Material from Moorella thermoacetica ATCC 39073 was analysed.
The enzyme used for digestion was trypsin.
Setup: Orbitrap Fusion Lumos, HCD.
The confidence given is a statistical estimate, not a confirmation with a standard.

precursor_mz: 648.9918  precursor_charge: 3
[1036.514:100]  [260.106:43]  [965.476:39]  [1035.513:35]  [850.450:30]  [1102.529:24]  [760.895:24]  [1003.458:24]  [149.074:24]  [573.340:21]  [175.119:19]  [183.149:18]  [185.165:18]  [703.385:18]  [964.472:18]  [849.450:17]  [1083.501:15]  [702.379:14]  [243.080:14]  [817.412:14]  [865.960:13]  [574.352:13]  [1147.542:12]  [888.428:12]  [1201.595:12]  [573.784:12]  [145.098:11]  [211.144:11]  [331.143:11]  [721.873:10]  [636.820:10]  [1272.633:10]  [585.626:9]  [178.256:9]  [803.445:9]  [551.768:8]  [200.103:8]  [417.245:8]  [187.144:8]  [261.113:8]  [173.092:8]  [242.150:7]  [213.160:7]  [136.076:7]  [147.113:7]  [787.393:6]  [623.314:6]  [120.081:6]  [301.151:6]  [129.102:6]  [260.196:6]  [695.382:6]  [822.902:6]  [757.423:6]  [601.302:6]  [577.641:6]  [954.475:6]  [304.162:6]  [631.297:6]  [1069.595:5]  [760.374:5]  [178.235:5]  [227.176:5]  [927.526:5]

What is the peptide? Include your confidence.
TAQAMGLAVVDAGHFATER
Conf.: confident, 99%

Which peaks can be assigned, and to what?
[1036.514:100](n/a)  [260.106:43](n/a)  [965.476:39](n/a)  [1035.513:35](n/a)  [850.450:30](n/a)  [1102.529:24](y10)  [760.895:24](n/a)  [1003.458:24](y9)  [149.074:24](n/a)  [573.340:21](n/a)  [175.119:19](y1)  [183.149:18](n/a)  [185.165:18](n/a)  [703.385:18](n/a)  [964.472:18](n/a)  [849.450:17](n/a)  [1083.501:15](n/a)  [702.379:14](n/a)  [243.080:14](n/a)  [817.412:14](n/a)  [865.960:13](n/a)  [574.352:13](n/a)  [1147.542:12](n/a)  [888.428:12](y8)  [1201.595:12](y11)  [573.784:12](n/a)  [145.098:11](a2)  [211.144:11](n/a)  [331.143:11](n/a)  [721.873:10](y14²⁺)  [636.820:10](y12²⁺)  [1272.633:10](y12)  [585.626:9](n/a)  [178.256:9](n/a)  [803.445:9](n/a)  [551.768:8](y10²⁺)  [200.103:8](n/a)  [417.245:8](n/a)  [187.144:8](n/a)  [261.113:8](n/a)  [173.092:8](b2)  [242.150:7](internal GLA)  [213.160:7](n/a)  [136.076:7](n/a)  [147.113:7](n/a)  [787.393:6](y15²⁺)  [623.314:6](y5)  [120.081:6](imm(F))  [301.151:6](b3)  [129.102:6](n/a)  [260.196:6](n/a)  [695.382:6](n/a)  [822.902:6](n/a)  [757.423:6](n/a)  [601.302:6](y11²⁺)  [577.641:6](n/a)  [954.475:6](n/a)  [304.162:6](y2)  [631.297:6](n/a)  [1069.595:5](n/a)  [760.374:5](y6)  [178.235:5](n/a)  [227.176:5](n/a)  [927.526:5](n/a)
Further peaks fit a co-eluting peptide: MQADFEGVLER, 2+, precursor 647.81. Ions: 260.11 -> b2; 331.14 -> b3; 417.25 -> y3; 702.38 -> y6; 849.45 -> y7; 964.47 -> y8; 1035.51 -> y9